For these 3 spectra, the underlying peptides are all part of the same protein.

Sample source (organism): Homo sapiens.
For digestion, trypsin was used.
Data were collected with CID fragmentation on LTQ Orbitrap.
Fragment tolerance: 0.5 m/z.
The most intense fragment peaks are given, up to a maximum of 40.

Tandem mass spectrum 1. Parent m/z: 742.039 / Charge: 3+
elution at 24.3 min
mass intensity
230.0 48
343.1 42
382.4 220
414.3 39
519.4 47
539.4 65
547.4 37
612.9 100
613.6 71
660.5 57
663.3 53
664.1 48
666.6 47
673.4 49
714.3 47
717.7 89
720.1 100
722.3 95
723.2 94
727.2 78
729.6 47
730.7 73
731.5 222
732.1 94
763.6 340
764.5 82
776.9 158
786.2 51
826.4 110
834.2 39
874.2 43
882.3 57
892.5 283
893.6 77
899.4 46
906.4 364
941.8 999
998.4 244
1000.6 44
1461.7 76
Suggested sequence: DNIAC(+57.02)VILTFK(+57.02)EPFGTEGR (strong)
Marked peaks: 941.8 (y16(2+)), 906.4 (y15(2+)), 763.6 (y7), 892.5 (y8), 998.4 (y17(2+)), 731.5 (b12(2+)), 382.4 (y7(2+)), 776.9 (y13(2+)), 826.4 (y14(2+)), 612.9 (y10(2+)), 720.1 (y12(2+)), 722.3 (b12-H2O(2+)), 764.5 (y7 iso1), 893.6 (y8 iso1), 1461.7 (b12), 539.4 (y9(2+)), 663.3 (y11(2+)), 673.4 (b6), 230.0 (b2), 519.4 (y5), 899.4 (b8), 1000.6 (b9), 343.1 (b3), 414.3 (b4)

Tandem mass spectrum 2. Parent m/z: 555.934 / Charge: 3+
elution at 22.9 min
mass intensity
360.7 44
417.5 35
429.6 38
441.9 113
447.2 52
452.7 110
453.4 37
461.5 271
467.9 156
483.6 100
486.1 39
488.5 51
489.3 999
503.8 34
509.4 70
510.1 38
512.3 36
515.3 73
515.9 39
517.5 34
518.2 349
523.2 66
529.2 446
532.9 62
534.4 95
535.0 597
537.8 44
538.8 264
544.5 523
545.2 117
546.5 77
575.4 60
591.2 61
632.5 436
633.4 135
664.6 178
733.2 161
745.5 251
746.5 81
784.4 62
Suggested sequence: NSHM(+15.99)NALHLGSQANR (very strong)
Marked peaks: 489.3 (y13(3+)), 632.5 (y6), 518.2 (b9(2+) or y14(3+)), 461.5 (b8(2+)), 745.5 (y7), 664.6 (y12(2+)), 733.2 (y13(2+)), 633.4 (y6 iso1), 441.9 (y8(2+)), 546.5 (b10(2+)), 784.4 (b7), 575.4 (y5), 488.5 (y4)

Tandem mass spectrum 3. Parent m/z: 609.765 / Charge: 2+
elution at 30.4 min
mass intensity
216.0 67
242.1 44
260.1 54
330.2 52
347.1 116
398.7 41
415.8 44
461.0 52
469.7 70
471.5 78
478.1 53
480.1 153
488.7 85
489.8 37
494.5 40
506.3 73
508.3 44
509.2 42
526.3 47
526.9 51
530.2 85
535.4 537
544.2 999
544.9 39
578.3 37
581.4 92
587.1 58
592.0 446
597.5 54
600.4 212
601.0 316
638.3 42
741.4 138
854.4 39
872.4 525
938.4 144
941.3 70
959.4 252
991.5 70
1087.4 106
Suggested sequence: NIHESC(+57.02)MSQI (very strong)
Marked peaks: 544.2 (b9(2+)), 535.4 (b9-H2O(2+)), 872.4 (b7), 601.0 (prec-H2O(2+)), 959.4 (b8), 480.1 (b8(2+)), 741.4 (b6), 347.1 (y3 or b3-H2O), 1087.4 (b9), 581.4 (b5), 991.5 (y8), 941.3 (b8-H2O), 260.1 (y2), 478.1 (y4), 330.2 (y3-NH3), 242.1 (y2-H2O), 638.3 (y5)

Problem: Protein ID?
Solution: Glucose-6-phosphate 1-dehydrogenase (G6PD, P11413).

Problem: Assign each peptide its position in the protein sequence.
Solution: NSHMNALHLGSQANR (122-136), NIHESCMSQI (153-162), DNIACVILTFKEPFGTEGR (228-246).

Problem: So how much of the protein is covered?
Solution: Residues covered: 44; residues in the protein: 515; coverage: 9%.